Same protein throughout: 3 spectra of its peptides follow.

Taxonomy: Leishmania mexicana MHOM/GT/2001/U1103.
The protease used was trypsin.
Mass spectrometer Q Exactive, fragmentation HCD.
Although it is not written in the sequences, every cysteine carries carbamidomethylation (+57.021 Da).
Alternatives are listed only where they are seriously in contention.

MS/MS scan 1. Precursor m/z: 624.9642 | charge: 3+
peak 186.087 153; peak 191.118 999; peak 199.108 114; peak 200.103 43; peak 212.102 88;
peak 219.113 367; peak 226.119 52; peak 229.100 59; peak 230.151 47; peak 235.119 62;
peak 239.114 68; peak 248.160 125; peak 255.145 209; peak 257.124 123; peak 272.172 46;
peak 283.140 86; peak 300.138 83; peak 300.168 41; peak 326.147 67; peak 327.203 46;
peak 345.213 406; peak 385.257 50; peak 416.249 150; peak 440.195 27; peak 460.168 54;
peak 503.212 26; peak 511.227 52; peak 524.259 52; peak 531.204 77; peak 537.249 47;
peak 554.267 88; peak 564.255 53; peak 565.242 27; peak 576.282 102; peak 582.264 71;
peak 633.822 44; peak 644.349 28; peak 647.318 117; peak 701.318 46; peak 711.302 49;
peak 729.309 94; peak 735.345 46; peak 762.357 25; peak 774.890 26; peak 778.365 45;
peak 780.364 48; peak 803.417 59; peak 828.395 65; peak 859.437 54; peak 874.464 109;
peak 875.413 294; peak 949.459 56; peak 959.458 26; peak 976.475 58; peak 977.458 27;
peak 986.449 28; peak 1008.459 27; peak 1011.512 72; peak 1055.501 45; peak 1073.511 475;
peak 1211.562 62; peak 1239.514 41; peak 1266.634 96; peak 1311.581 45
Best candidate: AFANASTHPTPMACAPTK
Match confidence: secure
Peak annotations:
- y2, 248.16
- y3, 345.21
- y4, 416.25
- y5, 576.28
- y6, 647.32
- y7, 778.37
- y8, 875.41
- y10, 1073.51
- y14²⁺, 735.35
- b2, 219.11
- b14²⁺, 729.31
- y2-H2O, 230.15
- y3-H2O, 327.20
- y10-H2O, 1055.50
- a2, 191.12
- int(AN), 186.09
- int(PT), 199.11
- int(PM), 229.10
- int(HP), 235.12
- int(TH), 239.11
- int(ANA), 257.12
- int(PMA), 300.14
- int(STH), 326.15
- int(PMAC), 460.17
- int(PMACA), 531.20

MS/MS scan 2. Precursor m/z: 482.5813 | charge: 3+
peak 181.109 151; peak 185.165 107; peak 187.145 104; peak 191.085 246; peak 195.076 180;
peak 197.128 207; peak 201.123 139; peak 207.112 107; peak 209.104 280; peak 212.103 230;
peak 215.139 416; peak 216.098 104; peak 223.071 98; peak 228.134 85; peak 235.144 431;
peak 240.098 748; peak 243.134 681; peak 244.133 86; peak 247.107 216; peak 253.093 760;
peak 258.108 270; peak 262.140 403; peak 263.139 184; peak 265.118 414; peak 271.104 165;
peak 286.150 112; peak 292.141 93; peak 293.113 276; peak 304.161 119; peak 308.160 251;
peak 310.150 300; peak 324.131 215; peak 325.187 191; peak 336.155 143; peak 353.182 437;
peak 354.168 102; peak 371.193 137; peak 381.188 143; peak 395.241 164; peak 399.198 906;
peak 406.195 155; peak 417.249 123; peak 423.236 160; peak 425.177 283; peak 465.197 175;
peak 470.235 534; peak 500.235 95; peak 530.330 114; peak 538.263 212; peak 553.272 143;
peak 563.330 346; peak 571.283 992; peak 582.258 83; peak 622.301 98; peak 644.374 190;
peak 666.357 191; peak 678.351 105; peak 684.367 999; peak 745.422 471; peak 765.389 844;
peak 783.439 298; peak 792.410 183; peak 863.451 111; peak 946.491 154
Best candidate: EQLEYVLTAHDK
Match confidence: secure
Peak annotations:
- y2, 262.14
- y3, 399.20
- y4, 470.24
- y5, 571.28
- y6, 684.37
- y7, 783.44
- y8, 946.49
- b2, 258.11
- b3, 371.19
- b4, 500.24
- y3-H2O, 381.19
- y5-H2O, 553.27
- y6-H2O, 666.36
- b2-H2O, 240.10
- b3-H2O, 353.18
- b3-NH3, 354.17
- int(TAH-H2O), 292.14
- int(TAH), 310.15
- int(AHD), 324.13
- int(LEY), 406.20
- int(LTAH), 423.24
- int(TAHD), 425.18

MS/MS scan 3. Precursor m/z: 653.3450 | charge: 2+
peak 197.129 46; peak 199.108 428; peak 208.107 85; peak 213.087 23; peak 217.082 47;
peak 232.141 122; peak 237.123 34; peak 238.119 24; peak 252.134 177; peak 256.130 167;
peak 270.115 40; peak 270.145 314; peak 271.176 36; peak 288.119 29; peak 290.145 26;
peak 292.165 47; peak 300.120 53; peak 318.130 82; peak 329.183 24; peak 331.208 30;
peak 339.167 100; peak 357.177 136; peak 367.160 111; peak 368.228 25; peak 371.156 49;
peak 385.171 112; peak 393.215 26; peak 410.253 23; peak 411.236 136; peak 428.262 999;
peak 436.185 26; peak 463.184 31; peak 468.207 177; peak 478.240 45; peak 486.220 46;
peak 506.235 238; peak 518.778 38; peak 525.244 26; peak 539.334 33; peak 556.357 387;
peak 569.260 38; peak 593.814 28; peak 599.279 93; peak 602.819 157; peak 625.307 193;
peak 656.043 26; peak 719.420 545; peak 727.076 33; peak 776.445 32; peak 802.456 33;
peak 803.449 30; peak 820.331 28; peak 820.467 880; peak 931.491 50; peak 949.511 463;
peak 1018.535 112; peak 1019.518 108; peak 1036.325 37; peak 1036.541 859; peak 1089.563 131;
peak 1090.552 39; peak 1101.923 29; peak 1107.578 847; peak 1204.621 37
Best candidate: TPASETYKPVGR
Match confidence: secure
Peak annotations:
- y2, 232.14
- y3, 331.21
- y4, 428.26
- y5, 556.36
- y6, 719.42
- y7, 820.47
- y8, 949.51
- y9, 1036.54
- y9²⁺, 518.78
- y10, 1107.58
- y11, 1204.62
- y11²⁺, 602.82
- b2, 199.11
- b3, 270.15
- b4, 357.18
- b5, 486.22
- y4-H2O, 410.25
- y4-NH3, 411.24
- y5-NH3, 539.33
- y7-H2O, 802.46
- y8-H2O, 931.49
- y9-H2O, 1018.54
- y9-NH3, 1019.52
- y10-H2O, 1089.56
- y10-NH3, 1090.55
- y11-H2O²⁺, 593.81
- b3-H2O, 252.13
- b4-H2O, 339.17
- b5-H2O, 468.21
- b6-H2O, 569.26
- a4, 329.18
- int(PV), 197.13
- int(SE), 217.08
- int(PAS-H2O), 238.12
- int(PAS), 256.13
- int(ASE), 288.12
- int(YK), 292.17
- int(SET-H2O), 300.12
- int(SET), 318.13
- int(PASE), 385.17
- int(TYK), 393.22

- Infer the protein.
  Uncharacterized protein (LMXM_32_2460, E9B485).

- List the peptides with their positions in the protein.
  EQLEYVLTAHDK (166-177), TPASETYKPVGR (473-484), AFANASTHPTPMACAPTK (934-951).

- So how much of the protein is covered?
  Together they cover 42 out of 1052 residues (4%).